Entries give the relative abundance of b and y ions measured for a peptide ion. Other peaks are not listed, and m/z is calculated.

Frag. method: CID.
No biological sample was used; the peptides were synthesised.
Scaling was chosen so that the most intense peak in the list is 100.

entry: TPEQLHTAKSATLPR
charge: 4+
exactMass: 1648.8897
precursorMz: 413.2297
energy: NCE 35
MZ: [136.589,175.119,193.132,199.108,243.655,258.161,272.172,279.174,281.840,322.690,328.150,336.182,353.680,361.209,385.256,386.737,398.903,404.203,422.256,422.554,441.589,456.209,460.249,472.780,484.604,486.303,503.769,516.955,541.309,547.285,557.341,569.293,582.804,597.851,633.328,644.373,661.881,689.870,706.352,726.402,738.396,772.468,774.928,843.505,878.437,944.552]
i: [0.2,0.8,0.1,2.8,0.5,0.3,7.8,0.2,0.1,0.4,0.6,0.4,4.0,1.9,13.6,2.1,2.1,27.9,1.8,0.6,1.7,0.5,0.7,17.8,25.7,6.2,3.8,100.0,2.5,0.8,1.4,0.6,1.0,1.6,0.8,3.2,3.1,0.3,0.3,1.3,0.1,0.4,0.1,0.2,0.5,0.1]
ion: ["y2^2","y1","y3^2","b2","y4^2","y7^3","y2","y5^2","y8^3","y6^2","b3","b9^3","b6^2","y10^3","y3","y7^2","y11^3","b7^2","y8^2","b12^3","y12^3","b4","b13^3","y9^2","y13^3","y4","b9^2","y14^3","y10^2","b10^2","y5","b5","b11^2","y11^2","b12^2","y6","y12^2","b13^2","b6","y13^2","b14^2","y7","y14^2","y8","b8","y9"]

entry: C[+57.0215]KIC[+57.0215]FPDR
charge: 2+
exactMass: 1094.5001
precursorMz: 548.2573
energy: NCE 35
MZ: [175.119,267.637,289.133,290.146,355.162,387.199,402.217,404.195,461.202,468.242,534.267,562.248,694.298,709.316,807.382,921.396,935.477]
i: [11.0,0.1,22.6,3.6,0.3,23.3,45.6,1.2,0.7,13.5,23.9,5.6,92.0,11.7,100.0,18.1,0.4]
ion: ["y1","y4^2","b2","y2","b5^2","y3","b3","y6^2","b7^2","y7^2","y4","b4","y5","b5","y6","b7","y7"]

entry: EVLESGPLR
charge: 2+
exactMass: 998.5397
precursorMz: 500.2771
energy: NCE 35
MZ: [175.119,221.642,229.118,265.158,288.203,329.680,342.202,385.256,386.222,435.756,442.277,471.245,529.309,558.277,615.298,658.352,712.351,771.436,825.435,870.504]
i: [7.4,0.3,7.9,0.1,3.1,2.7,6.4,18.6,26.4,2.0,48.2,11.1,100.0,7.5,2.4,38.8,0.9,28.7,3.0,0.3]
ion: ["y1","y4^2","b2","y5^2","y2","y6^2","b3","y3","y7^2","y8^2","y4","b4","y5","b5","b6","y6","b7","y7","b8","y8"]

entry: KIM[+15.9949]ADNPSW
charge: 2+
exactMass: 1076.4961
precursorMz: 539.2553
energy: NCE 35
MZ: [205.097,242.186,288.147,292.129,345.168,389.182,389.222,393.694,437.210,460.259,503.225,575.286,618.252,689.289,689.329,786.381,836.324,873.413,949.408]
i: [35.7,1.2,0.1,7.1,0.4,36.5,36.5,3.2,18.5,5.6,9.9,11.7,2.0,37.8,37.8,5.2,3.2,100.0,0.2]
ion: ["y1","b2","b5^2","y2","b6^2","y3","b3","b7^2","b8^2","b4","y4","b5","y5","y6","b6","b7","y7","b8","y8"]